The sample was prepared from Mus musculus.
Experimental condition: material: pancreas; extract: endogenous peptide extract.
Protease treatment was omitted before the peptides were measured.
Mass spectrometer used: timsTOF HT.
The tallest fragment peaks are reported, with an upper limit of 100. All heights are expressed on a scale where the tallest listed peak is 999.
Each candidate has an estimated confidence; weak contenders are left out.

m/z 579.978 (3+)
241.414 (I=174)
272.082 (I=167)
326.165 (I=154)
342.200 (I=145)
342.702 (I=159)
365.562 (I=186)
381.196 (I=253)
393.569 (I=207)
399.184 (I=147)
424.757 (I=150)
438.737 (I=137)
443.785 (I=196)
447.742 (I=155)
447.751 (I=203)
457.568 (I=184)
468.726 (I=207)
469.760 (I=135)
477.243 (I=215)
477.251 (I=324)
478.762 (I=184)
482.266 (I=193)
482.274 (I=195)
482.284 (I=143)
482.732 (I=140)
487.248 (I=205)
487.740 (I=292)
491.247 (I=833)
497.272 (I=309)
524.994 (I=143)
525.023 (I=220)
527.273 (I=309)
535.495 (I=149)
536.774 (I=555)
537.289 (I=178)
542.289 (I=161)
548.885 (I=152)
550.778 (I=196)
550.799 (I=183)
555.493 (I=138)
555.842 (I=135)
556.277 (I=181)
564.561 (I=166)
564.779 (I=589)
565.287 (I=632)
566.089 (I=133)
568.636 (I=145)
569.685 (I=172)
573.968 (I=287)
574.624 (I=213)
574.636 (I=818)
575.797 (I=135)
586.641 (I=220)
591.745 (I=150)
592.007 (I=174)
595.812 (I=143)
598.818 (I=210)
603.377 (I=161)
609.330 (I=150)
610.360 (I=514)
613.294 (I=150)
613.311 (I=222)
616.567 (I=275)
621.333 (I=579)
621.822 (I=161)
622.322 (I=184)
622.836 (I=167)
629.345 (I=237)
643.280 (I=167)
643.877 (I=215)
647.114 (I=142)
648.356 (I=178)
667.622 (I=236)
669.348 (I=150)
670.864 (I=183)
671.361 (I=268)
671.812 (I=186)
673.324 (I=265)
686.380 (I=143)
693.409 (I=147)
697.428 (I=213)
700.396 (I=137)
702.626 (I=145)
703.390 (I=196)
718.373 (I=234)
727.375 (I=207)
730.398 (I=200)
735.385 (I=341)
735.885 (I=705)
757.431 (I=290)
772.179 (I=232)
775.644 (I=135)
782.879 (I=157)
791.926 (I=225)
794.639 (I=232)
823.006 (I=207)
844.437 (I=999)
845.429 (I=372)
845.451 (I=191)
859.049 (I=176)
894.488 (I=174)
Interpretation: ERPVFTNHFLVELH
Match confidence: secure
Calculated mass: 1736.8998 Da
Intensity explained: 30%
Backbone bonds with an ion: 10 of 13
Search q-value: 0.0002
Protein match: Neuroendocrine convertase 2 (Pcsk2, P21661)
Residues: 25-38
Stretches of unproven order: E1-V4
What each peak is:
y7-H2O++	438.737
y7++	447.742
b4	482.274
b8-NH3++	482.732
b8++	491.247
y4	497.272
b9-NH3++	556.277
b9++	564.779
precursor-H2O+++	573.968
y5	610.360
b10++	621.333
b5	629.345
y11-H2O++	669.348
b11++	670.864
b11++ M+1	671.361
y12-NH3++	718.373
b6	730.398
b12++	735.385
y6	757.431
b13++	791.926
b7	844.437
y7	894.488